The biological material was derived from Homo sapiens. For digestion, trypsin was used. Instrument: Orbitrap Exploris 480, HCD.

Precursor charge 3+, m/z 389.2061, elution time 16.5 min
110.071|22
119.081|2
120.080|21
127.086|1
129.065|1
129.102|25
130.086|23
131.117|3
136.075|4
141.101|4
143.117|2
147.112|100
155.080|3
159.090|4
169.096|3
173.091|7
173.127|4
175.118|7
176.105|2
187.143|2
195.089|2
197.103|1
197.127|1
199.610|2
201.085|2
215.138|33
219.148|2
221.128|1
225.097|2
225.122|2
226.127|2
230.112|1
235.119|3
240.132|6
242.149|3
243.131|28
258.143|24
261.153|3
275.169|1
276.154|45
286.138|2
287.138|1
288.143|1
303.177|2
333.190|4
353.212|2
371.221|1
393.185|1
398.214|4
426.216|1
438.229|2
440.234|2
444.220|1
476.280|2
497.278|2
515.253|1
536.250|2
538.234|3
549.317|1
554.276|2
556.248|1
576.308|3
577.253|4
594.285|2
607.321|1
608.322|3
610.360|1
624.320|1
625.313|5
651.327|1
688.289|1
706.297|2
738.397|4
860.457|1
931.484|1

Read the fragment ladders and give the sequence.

A precursor at m/z 389.2061 with charge 3+ means a neutral mass of 1164.596 Da.

The y-ion series, read from the C-terminus, with a start of 19.018 (water plus a proton):
y1 147.112: +128.094 = K
y(n) 261.153: +114.041 = a gap consistent with N, or G + G
y(n) 398.214: +137.061 = H
y(n) 497.278: +99.064 = V
y(n) 610.360: +113.082 = L/I
y(n) 860.457: +250.097 = a mass that would fit S + Y
y(n) 931.484: +71.027 = A
Spacing between the final y ion and MH+: 234.12 = a mass that would fit A + Y, or F + S, or H + P

Beginning at a proton (1.007), read the b ions from the N-terminus:
b2 235.119: +234.112 = a mass that would fit A + Y, or F + S, or H + P
b4 393.185: +158.066 = a mass that would fit A + S, or G + T
b5 556.248: +163.063 = Y

Between the cleavages of b 393.185 and y 860.457, by the precursor mass: 87.03 = S

That gives (234.112 Da)ASYLVH(114.041 Da)K; these steps do not settle the rest. Read L as L or I.

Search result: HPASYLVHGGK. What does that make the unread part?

HP weighs 234.112, for the gap of 234.112.
GG weighs 114.043, for the gap of 114.041.
Its calculated mass is 1164.604 Da, and the precursor gives 1164.596.

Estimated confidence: 99%
Ion assignments: 110.07 -> Imm-H | 129.10 -> y1-H2O | 130.09 -> y1-NH3 | 136.08 -> Imm-Y | 147.11 -> y1 | 199.61 -> y4²⁺ | 235.12 -> b2 | 261.15 -> y3 | 288.14 -> b3-H2O | 393.19 -> b4 | 398.21 -> y4 | 444.22 -> b8-H2O²⁺ | 497.28 -> y5 | 538.23 -> b5-H2O | 556.25 -> b5 | 610.36 -> y6 | 651.33 -> b6-H2O | 860.46 -> y8 | 931.48 -> y9